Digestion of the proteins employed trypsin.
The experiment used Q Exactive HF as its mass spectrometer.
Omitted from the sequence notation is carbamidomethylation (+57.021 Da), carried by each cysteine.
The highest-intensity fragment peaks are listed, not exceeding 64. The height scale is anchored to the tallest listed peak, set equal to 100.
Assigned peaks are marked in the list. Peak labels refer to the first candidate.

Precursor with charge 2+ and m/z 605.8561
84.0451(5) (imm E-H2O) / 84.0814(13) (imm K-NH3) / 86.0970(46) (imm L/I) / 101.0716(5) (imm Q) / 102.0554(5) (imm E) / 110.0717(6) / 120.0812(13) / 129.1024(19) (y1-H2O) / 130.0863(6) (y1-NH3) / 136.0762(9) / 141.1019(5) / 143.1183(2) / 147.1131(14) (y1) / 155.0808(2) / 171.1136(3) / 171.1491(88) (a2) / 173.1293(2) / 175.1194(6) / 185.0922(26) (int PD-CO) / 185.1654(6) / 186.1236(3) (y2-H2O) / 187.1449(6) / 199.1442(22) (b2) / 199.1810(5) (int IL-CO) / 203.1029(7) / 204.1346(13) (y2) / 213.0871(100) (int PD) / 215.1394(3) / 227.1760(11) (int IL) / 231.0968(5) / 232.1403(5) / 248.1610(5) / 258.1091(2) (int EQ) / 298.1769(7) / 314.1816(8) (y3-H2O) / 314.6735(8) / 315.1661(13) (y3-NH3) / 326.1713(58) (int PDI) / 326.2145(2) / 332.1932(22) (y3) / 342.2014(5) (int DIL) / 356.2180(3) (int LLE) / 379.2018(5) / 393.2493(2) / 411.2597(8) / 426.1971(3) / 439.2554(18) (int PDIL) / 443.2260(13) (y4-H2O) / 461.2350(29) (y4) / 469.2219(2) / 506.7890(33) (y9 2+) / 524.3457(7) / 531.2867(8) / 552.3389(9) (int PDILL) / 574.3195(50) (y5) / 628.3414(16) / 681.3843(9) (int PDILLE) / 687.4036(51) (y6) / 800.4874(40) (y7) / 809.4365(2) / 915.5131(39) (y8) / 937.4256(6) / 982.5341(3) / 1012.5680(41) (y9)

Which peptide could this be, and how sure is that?
1. VVPDILLEQGK: 0.99